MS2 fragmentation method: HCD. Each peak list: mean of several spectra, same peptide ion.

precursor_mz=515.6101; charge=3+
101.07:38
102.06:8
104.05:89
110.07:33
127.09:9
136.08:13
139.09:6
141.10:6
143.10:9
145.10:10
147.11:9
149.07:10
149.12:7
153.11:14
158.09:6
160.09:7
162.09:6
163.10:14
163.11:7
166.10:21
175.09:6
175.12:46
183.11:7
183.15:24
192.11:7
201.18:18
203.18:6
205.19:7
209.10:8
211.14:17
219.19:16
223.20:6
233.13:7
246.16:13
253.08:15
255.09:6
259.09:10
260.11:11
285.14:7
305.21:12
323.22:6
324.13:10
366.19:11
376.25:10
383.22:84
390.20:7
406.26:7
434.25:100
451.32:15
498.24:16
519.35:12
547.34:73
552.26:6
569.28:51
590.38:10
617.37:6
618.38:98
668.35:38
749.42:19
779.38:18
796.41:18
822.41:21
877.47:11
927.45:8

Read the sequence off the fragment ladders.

Converting the precursor at m/z 515.6101 (3+) to neutral mass gives 1543.808 Da.

From a start of water plus a proton (19.018), the y ions read from the C-terminal end:
y1 175.12: +156.10 = R
y2 246.16: +71.04 = A
y3 383.22: +137.06 = H
y4 498.24: +115.02 = D
y5 569.28: +71.04 = A
y6 668.35: +99.07 = V
y7 796.41: +128.06 = Q
y8 927.45: +131.04 = M
From the last y ion up to MH+: 617.37 = a gap, left open

b series read N-terminus first; origin at a proton (1.007):
b1 434.25: +433.24 = E with the terminal +304.21
b2 547.34: +113.09 = L/I
b3 618.38: +71.04 = A
b4 749.42: +131.04 = M
b5 877.47: +128.05 = Q

It matches (itraq8)-ELAMQVADHAR, which is 1543.808 Da by calculation. Caveat: nothing in these steps tells L from I.

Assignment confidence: 99%
Annotated peaks: 175.12 y1, 246.16 y2, 383.22 y3, 192.11 y3(2+), 498.24 y4, 569.28 y5, 285.14 y5(2+), 668.35 y6, 796.41 y7, 927.45 y8, 434.25 b1, 547.34 b2, 618.38 b3, 749.42 b4, 877.47 b5, 158.09 y1-17, 366.19 y3-17, 552.26 y5-17, 779.38 y7-17, 390.20 y7-17(2+), 406.26 a1, 519.35 a2, 590.38 a3, 209.10 internal HA, 260.11 internal MQ, 324.13 internal ADH, 101.07 Imm-Q, 102.06 Imm-E, 104.05 Imm-M, 110.07 Imm-H, 305.21 cleaved tag